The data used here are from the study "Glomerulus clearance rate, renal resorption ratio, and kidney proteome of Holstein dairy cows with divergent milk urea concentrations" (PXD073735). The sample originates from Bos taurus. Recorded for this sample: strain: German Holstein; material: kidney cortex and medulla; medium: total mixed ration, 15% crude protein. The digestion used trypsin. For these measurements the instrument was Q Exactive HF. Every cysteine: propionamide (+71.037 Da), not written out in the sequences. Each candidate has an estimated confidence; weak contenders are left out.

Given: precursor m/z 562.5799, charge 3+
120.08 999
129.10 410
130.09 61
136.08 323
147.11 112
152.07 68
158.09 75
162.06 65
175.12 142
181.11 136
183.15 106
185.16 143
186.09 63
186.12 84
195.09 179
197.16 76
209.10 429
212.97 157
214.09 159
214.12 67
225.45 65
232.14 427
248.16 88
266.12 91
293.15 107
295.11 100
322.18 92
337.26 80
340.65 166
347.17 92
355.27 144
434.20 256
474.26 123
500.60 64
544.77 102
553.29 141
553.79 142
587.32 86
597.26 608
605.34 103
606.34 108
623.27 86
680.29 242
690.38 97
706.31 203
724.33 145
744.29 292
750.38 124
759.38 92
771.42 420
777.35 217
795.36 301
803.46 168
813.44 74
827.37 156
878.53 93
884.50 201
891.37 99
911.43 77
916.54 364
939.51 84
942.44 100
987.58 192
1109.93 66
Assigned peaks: 120.08 (Imm-F); 136.08 (Imm-Y); 158.09 (y1-NH3); 175.12 (y1); 181.11 (int(HA-CO)); 195.09 (b2); 209.10 (int(HA)); 232.14 (y2); 266.12 (b3); 295.11 (int(FM(+15.99))); 347.17 (y3); 434.20 (y4); 597.26 (y5); 623.27 (b6); 706.31 (b7-H2O); 724.33 (b7); 744.29 (y6); 777.35 (b8-H2O); 795.36 (b8); 827.37 (y7-CH4SO); 891.37 (y7); 942.44 (b9)
Ranking: {"GHAELDTAFM(+15.99)YSDGR": 0.99}
Molecular formula: C71H104N20O26S
Monoisotopic mass: 1684.7151 Da
Intensity explained: 50%
Organism: Bos taurus
Likely co-fragmented peptide: KLLPSLPETK [z=2] - 147.11 (y1); 248.16 (y2); 355.27 (b3); 474.26 (y4); 771.42 (y7); 878.53 (b8); 884.50 (y8)